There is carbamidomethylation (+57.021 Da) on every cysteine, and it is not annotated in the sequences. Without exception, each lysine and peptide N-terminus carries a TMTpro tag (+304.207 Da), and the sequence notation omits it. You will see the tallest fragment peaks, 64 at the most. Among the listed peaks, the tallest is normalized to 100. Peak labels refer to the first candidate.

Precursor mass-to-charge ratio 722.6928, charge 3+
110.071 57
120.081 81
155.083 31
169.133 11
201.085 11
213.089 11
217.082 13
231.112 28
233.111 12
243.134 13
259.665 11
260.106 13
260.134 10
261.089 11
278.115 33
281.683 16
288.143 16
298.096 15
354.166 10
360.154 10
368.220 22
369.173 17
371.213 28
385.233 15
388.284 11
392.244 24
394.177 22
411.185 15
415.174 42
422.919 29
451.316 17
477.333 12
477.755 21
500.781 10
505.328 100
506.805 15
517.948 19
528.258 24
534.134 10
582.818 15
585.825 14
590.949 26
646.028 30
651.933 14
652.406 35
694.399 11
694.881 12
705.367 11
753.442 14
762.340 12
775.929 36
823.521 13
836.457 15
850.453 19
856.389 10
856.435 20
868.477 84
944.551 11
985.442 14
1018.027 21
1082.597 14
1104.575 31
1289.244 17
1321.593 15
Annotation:
* 278.115 = y2
* 415.174 = y3
* 528.258 = y4
* 856.389 = y7
* 985.442 = y8
* 392.244 = b1
* 505.328 = b2
* 753.442 = b4
* 868.477 = b5
* 260.106 = y2-H2O
* 850.453 = b5-H2O
* 477.333 = a2
* 110.071 = imm H
* 120.081 = imm F
Plausible peptides:
1) SLFTDLEAENDVLHCV	99%
PTMs: only the fixed ones; Formula: C88[13C]7H149N21[15N]2O32S; Intensity explained: 38%; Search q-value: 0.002; Source protein: Alpha-2-macroglobulin (A2M, P01023); Protein positions: 72-87; Observed mass: 2165.057 Da; Stretches of unproven order: F3-T4, L6-A8, N10-V12, C15-V16

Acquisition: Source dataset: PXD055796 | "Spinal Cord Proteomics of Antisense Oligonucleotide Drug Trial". The sample under study is from Homo sapiens. The sample: run type: fraction series; material: spinal cord tissue; extract: high-pH reversed-phase peptide fraction; fraction: 60. Digest: trypsin. The mass spectrometer used was Orbitrap Astral, with HCD as the fragmentation method.